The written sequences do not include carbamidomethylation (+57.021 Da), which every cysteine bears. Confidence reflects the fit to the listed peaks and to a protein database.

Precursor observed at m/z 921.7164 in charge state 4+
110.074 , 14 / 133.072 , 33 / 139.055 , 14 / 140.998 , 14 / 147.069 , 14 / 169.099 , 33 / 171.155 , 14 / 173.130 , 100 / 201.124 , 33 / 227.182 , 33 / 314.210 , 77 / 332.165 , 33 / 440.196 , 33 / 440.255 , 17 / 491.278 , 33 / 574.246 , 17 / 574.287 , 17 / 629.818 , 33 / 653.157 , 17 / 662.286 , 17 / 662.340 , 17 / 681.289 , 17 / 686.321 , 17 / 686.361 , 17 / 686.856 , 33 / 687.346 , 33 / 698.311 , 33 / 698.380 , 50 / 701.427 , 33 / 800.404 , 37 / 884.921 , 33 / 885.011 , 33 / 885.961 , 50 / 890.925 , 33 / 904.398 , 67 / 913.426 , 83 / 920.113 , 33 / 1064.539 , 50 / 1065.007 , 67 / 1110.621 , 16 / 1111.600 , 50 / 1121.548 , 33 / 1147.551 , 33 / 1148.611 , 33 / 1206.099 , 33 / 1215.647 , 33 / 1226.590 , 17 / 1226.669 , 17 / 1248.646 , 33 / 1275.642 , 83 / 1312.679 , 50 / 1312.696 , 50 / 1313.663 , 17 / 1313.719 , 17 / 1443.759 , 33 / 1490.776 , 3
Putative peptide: TVLVYGHYDVQPALLEDGWNTPPFELTHDKTK
ID confidence: 90%
Could also be: none found
Calculated monoisotopic mass: 3682.8308 Da | Precursor error: +1.6 ppm | Intensity explained: 38% | Cleavages seen: 11 of 31 | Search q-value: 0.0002 | Precursor neutral mass: 3682.836 Da | Order taken from the database: T1-V2, V4-V10, L15-D17, G18-T21, P23-H28, D29-K32
Fragment annotation:
110.074 , 14 (immonium H) / 133.072 , 33 (unassigned) / 139.055 , 14 (unassigned) / 140.998 , 14 (unassigned) / 147.069 , 14 (unassigned) / 169.099 , 33 (unassigned) / 171.155 , 14 (unassigned) / 173.130 , 100 (a_2) / 201.124 , 33 (b_2) / 227.182 , 33 (unassigned) / 314.210 , 77 (b_3) / 332.165 , 33 (unassigned) / 440.196 , 33 (unassigned) / 440.255 , 17 (unassigned) / 491.278 , 33 (y_4) / 574.246 , 17 (unassigned) / 574.287 , 17 (b_10++) / 629.818 , 33 (b_11-NH3++) / 653.157 , 17 (unassigned) / 662.286 , 17 (unassigned) / 662.340 , 17 (unassigned) / 681.289 , 17 (unassigned) / 686.321 , 17 (unassigned) / 686.361 , 17 (unassigned) / 686.856 , 33 (b_12++) / 687.346 , 33 (unassigned) / 698.311 , 33 (unassigned) / 698.380 , 50 (y_12-H2O++) / 701.427 , 33 (unassigned) / 800.404 , 37 (unassigned) / 884.921 , 33 (unassigned) / 885.011 , 33 (unassigned) / 885.961 , 50 (y_15++) / 890.925 , 33 (unassigned) / 904.398 , 67 (unassigned) / 913.426 , 83 (unassigned) / 920.113 , 33 (unassigned) / 1064.539 , 50 (y_18++) / 1065.007 , 67 (unassigned) / 1110.621 , 16 (unassigned) / 1111.600 , 50 (unassigned) / 1121.548 , 33 (unassigned) / 1147.551 , 33 (unassigned) / 1148.611 , 33 (unassigned) / 1206.099 , 33 (unassigned) / 1215.647 , 33 (y_10) / 1226.590 , 17 (b_22-NH3++) / 1226.669 , 17 (unassigned) / 1248.646 , 33 (unassigned) / 1275.642 , 83 (b_11) / 1312.679 , 50 (unassigned) / 1312.696 , 50 (y_11) / 1313.663 , 17 (unassigned) / 1313.719 , 17 (unassigned) / 1443.759 , 33 (b_13) / 1490.776 , 3 (unassigned)

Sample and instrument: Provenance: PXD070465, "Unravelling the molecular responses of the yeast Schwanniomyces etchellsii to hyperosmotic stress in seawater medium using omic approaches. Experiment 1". Cells lysed, protein cleaned on 1D SDS-PAGE gel, trypsin digestion; nanoLC C18, 45 min gradient, TripleTOF 6600plus in SWATH mode, spectral library from gel slices. Conditions of this sample: organism: Schwanniomyces etchellsii; strain: CECT 11406; material: yeast cells. The protease used was trypsin. Note that the instrument was TripleTOF 6600+.